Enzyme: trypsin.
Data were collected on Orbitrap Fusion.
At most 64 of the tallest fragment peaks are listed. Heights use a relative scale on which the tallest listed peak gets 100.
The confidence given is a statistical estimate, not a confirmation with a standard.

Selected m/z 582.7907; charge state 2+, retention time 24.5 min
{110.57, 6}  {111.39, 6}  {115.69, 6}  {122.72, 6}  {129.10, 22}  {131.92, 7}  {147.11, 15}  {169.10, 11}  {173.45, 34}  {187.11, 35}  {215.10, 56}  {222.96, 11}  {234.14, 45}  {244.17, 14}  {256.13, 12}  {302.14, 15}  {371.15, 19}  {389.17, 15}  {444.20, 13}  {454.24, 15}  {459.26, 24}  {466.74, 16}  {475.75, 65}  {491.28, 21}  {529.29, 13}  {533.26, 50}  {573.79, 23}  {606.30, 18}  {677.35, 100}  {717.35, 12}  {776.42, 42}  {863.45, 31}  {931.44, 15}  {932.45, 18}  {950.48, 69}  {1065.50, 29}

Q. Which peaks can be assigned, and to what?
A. 129.10 [y1-H2O], 147.11 [y1], 187.11 [a2], 215.10 [b2], 234.14 [y2], 302.14 [b3], 371.15 [b4-H2O], 389.17 [b4], 466.74 [y9-H2O++], 475.75 [y9++], 491.28 [y4], 533.26 [y10++], 573.79 [prec-H2O++], 606.30 [y5], 677.35 [y6], 776.42 [y7], 863.45 [y8], 931.44 [b9], 932.45 [y9-H2O], 950.48 [y9], 1065.50 [y10]

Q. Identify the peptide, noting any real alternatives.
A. VDSSVADKESK
Estimated probability: 0.99

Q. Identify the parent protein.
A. Oxaloacetate decarboxylase alpha subunit (ABID13_002800, A0AA41K5X9, Enterocloster citroniae), residues 456 to 466.

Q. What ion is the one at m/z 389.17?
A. Ion b4 is the peak at m/z 389.17: the first 4 residues (VDSS), charge 1+.

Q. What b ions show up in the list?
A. b2, b3, b4 and b9.